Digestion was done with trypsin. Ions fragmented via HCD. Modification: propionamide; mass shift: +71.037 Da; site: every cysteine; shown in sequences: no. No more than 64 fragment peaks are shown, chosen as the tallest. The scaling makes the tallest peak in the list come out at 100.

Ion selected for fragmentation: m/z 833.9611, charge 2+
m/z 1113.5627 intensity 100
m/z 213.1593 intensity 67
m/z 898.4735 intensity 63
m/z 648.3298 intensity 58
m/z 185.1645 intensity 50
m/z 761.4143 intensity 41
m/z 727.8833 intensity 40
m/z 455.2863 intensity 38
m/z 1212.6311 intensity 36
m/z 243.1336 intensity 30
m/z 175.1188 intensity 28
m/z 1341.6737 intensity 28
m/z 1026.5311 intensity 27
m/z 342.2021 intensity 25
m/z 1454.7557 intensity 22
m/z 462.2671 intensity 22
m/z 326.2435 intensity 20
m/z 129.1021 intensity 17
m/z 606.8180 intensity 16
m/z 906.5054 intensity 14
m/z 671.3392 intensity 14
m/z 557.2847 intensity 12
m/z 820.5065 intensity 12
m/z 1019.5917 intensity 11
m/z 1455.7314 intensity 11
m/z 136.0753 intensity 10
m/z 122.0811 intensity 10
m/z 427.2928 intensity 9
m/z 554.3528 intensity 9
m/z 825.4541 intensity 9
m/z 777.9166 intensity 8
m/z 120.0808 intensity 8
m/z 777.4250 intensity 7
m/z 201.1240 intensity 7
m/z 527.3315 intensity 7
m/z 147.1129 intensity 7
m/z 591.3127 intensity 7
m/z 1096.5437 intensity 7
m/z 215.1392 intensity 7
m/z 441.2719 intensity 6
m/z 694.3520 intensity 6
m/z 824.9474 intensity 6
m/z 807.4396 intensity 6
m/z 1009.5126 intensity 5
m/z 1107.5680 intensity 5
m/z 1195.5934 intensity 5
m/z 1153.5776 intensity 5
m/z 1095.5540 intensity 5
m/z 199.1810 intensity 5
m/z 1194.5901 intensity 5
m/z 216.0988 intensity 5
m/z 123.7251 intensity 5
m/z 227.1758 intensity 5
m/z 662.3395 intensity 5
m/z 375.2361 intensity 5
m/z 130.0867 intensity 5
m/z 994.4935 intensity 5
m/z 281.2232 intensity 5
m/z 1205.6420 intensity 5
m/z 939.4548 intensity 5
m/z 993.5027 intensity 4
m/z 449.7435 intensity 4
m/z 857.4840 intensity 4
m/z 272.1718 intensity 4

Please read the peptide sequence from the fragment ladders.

The 2+ precursor ion, m/z 833.9611, has neutral mass 1665.908 Da.

Reading from the C-terminal end, the y series starts at water plus a proton (19.018):
y1 175.1188: +156.1010 = R
y3 375.2361: +200.1173 = a gap, perhaps L/I + S, or T + V
y4 462.2671: +87.0310 = S
y5 591.3127: +129.0456 = E
y6 648.3298: +57.0171 = G
y7 761.4143: +113.0845 = L/I
y8 898.4735: +137.0592 = H
y9 1026.5311: +128.0576 = Q
y10 1113.5627: +87.0316 = S
y11 1212.6311: +99.0684 = V
y12 1341.6737: +129.0426 = E
y13 1454.7557: +113.0820 = L/I
The whole peptide (MH+) lies 212.16 above the last y ion, matching a gap, perhaps L/I + V

b-ion series, N-terminus onward, starting at 1.007 (a proton):
b2 213.1593: +212.1520 = a gap, perhaps L/I + V
b3 326.2435: +113.0842 = L/I
b4 455.2863: +129.0428 = E
b5 554.3528: +99.0665 = V
b? 906.5054: +352.1526 = a stretch that the mass alone does not identify
b? 1019.5917: +113.0863 = L/I
b? 1205.6420: +186.0503 = a gap, perhaps A + D, or E + G

Combined: <gap 212.1520>LEVSQHLGES<gap 200.1173>R. These steps give only the mass of each gap. L is written for L/I.

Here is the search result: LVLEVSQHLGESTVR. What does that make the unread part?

- LV: calculated 212.152, observed 212.1520
- TV: calculated 200.116, observed 200.1173
Its calculated mass is 1665.905 Da, and the precursor gives 1665.908.

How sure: 0.99
Assignments: y1 (175.12), y3 (375.24), y4 (462.27), y5 (591.31), y6 (648.33), y7 (761.41), y8 (898.47), y8(2+) (449.74), y9 (1026.53), y10 (1113.56), y10(2+) (557.28), y11 (1212.63), y11(2+) (606.82), y12 (1341.67), y12(2+) (671.34), y13 (1454.76), y13(2+) (727.88), b2 (213.16), b3 (326.24), b4 (455.29), b5 (554.35), b8 (906.51), b9 (1019.59), b11 (1205.64), y9-NH3 (1009.51), y10-H2O (1095.55), y10-NH3 (1096.54), y12-H2O(2+) (662.34), a2 (185.16), a4 (427.29), precursor-H2O(2+) (824.95), int. TV (201.12), int. LE-CO (215.14), int. SQ (216.10), int. LE (243.13), int. VLE (342.20), int. VLEV (441.27), precursor-H2O(2+) iso1 (825.45)